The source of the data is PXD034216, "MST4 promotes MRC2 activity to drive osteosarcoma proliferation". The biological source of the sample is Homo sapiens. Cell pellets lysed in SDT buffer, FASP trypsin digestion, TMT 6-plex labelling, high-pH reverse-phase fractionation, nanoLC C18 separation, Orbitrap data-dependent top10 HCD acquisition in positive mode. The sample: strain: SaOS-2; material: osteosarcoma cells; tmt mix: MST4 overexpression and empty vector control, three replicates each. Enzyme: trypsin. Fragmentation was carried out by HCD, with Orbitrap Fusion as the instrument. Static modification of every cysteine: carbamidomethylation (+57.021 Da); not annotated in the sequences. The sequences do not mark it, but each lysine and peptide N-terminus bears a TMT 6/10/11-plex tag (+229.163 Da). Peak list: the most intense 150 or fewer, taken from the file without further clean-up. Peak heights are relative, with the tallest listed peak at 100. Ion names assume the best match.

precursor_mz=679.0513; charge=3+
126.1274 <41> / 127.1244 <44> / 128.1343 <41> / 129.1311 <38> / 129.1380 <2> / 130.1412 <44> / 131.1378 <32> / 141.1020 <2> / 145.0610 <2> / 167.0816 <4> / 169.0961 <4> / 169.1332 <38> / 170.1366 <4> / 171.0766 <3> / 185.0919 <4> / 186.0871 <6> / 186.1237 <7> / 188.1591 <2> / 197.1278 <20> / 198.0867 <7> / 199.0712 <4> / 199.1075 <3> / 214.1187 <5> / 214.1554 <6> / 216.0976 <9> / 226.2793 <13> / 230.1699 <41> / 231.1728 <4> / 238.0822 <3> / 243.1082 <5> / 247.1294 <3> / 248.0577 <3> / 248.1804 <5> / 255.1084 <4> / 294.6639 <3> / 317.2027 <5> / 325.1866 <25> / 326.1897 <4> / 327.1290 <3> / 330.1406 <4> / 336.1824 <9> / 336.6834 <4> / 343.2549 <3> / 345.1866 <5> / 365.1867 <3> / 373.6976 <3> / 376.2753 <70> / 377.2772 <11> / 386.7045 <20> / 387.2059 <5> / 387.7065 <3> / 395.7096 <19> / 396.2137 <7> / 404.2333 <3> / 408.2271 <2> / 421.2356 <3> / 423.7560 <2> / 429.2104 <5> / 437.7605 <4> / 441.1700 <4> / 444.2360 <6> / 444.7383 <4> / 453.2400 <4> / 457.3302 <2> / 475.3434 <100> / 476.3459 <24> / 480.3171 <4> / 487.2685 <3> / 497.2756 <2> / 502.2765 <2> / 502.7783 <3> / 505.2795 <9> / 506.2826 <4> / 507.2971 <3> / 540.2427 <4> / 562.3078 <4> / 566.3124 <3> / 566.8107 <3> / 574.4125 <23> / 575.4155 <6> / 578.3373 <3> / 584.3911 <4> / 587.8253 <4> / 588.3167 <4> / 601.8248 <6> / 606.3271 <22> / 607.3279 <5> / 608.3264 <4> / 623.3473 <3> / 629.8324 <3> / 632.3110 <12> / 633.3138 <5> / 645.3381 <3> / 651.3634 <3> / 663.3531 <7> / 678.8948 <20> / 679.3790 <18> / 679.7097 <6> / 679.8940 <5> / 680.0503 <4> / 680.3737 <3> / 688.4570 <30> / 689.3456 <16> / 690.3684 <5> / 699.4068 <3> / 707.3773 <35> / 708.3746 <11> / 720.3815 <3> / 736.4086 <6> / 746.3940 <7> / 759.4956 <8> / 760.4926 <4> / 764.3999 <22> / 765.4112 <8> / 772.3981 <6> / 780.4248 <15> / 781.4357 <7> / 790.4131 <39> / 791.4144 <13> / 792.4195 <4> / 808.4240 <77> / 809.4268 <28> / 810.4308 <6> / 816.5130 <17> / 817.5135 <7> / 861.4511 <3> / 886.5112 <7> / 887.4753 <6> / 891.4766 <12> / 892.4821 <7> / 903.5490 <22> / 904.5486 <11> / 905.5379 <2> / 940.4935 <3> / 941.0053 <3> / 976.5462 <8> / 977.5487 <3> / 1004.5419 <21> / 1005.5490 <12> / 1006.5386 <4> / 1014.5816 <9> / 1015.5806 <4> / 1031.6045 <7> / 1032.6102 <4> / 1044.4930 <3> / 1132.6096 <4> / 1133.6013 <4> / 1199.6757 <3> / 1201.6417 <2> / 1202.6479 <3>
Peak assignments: 376.28 (y1) | 475.34 (y2) | 574.41 (y3) | 688.46 (y4) | 759.50 (y5) | 816.51 (y6) | 903.55 (y7) | 1031.60 (y8) | 317.20 (b1) | 404.23 (b2) | 505.28 (b3) | 606.33 (b4) | 707.38 (b5) | 808.42 (b6) | 1004.54 (b8) | 1132.61 (b9) | 457.33 (y2-18) | 886.51 (y7-17) | 1014.58 (y8-17) | 507.30 (y8-18^2+) | 487.27 (b3-18) | 588.32 (b4-18) | 790.41 (b6-18) | 887.48 (b7-18) | 578.34 (a4) | 679.38 (a5) | 780.42 (a6) | 976.55 (a8) | 145.06 (internal SG) | 169.13 (internal PV-28) | 186.09 (internal AN) | 186.12 (internal NV-28) | 197.13 (internal PV) | 198.09 (internal QS-18) | 199.11 (internal TP) | 214.12 (internal NV) | 216.10 (internal QS) | 243.11 (internal GAN) | 325.19 (internal PVQ) | 330.14 (internal SGAN) | 230.17 (intact tag) | 126.13 (reporter) | 127.12 (reporter) | 128.13 (reporter) | 129.13 (reporter) | 129.14 (reporter) | 130.14 (reporter) | 131.14 (reporter) | 170.14 (internal PV-28 isotope) | 231.17 (intact tag isotope) | 326.19 (internal PVQ isotope) | 377.28 (y1 isotope) | 476.35 (y2 isotope) | 506.28 (b3 isotope) | 575.42 (y3 isotope) | 607.33 (b4 isotope) | 608.33 (b4 2nd isotope) | 708.37 (b5 isotope) | 760.49 (y5 isotope) | 791.41 (b6-18 isotope) | 792.42 (b6-18 2nd isotope) | 809.43 (b6 isotope) | 810.43 (b6 2nd isotope) | 817.51 (y6 isotope) | 904.55 (y7 isotope) | 977.55 (a8 isotope) | 1005.55 (b8 isotope) | 1015.58 (y8-17 isotope) | 1032.61 (y8 isotope)
ID: SSTTTTPVQSGANVVK
ID confidence: firm
Runners-up: none
Monoisotopic mass: 2034.1363 Da
Error: -2.1 ppm
Share of listed intensity explained: 73%
From protein: Transcription factor Sp2 (SP2, Q02086)
Species: Homo sapiens
Order not fixed by the main ion series: P7-V8